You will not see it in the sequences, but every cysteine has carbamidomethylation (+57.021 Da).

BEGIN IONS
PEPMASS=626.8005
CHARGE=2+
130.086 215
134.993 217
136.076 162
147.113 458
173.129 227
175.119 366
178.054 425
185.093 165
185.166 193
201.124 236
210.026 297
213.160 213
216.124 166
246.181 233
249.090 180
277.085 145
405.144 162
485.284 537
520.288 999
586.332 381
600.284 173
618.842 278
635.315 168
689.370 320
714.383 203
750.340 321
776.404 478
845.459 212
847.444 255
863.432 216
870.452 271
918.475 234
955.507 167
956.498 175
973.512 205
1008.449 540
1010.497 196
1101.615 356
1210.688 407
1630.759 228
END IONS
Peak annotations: 175.119 [y1], 520.288 [y4], 600.284 [b5-H2O], 635.315 [y5], 750.340 [y6], 863.432 [y7], 1010.497 [y8]
Hits:
1. QNFLDDPFTR - high, 99%
Chemical formula: C56H81N15O18
Calculated mass: 1251.5884 Da
Intensity explained: 21%
Bond coverage: 6 of 9
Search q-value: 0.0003
Source protein: Choline-phosphate cytidylyltransferase (PCT1, P13259)
Protein's organism: Saccharomyces cerevisiae

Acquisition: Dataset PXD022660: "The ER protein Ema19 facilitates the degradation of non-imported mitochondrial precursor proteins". Organisms in this study: Chlamydomonas reinhardtii and Saccharomyces cerevisiae. The sample: material: cell lysate; medium: full medium with 2% glucose; extract: GFP-Trap co-immunoprecipitation, on-bead tryptic digest. Proteins were digested with trypsin. Acquisition was done on Q Exactive HF. Peaks come from MaxQuant's processed lists, in which most multiply charged fragments are given as 1+.